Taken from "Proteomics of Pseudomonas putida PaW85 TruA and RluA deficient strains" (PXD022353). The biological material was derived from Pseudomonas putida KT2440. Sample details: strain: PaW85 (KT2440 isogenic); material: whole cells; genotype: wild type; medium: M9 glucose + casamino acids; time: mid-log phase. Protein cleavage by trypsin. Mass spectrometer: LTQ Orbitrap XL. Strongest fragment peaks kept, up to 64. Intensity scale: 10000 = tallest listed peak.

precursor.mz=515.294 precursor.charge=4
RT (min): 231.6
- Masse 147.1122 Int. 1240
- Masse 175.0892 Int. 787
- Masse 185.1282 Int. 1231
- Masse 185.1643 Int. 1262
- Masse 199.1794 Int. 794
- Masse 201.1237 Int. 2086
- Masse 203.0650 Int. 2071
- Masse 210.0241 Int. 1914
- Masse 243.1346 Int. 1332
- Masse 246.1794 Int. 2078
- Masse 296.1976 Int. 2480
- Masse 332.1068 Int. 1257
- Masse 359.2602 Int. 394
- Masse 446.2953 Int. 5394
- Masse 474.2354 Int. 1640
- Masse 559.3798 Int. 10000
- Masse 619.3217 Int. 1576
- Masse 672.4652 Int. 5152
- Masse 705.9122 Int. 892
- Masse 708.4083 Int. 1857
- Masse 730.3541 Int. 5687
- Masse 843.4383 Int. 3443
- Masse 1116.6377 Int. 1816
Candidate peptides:
1) KVMDAGQLVSDELIISLVK: 99%
Calculated monoisotopic mass: 2057.1442 Da
Explained intensity: 77%
Backbone bonds with an ion: 10 of 18
Order taken from the database: K1-D4, A5-Q7, S10-L13
Matched peaks: 559.3798 y5, 730.3541 b7, 446.2953 y4, 672.4652 y6, 843.4383 b8, 201.1237 internal-IS, 246.1794 y2, 203.0650 internal-SD, 1116.6377 y10, 474.2354 b4, 243.1346 internal-EL, 332.1068 internal-SDE, 147.1122 y1, 359.2602 y3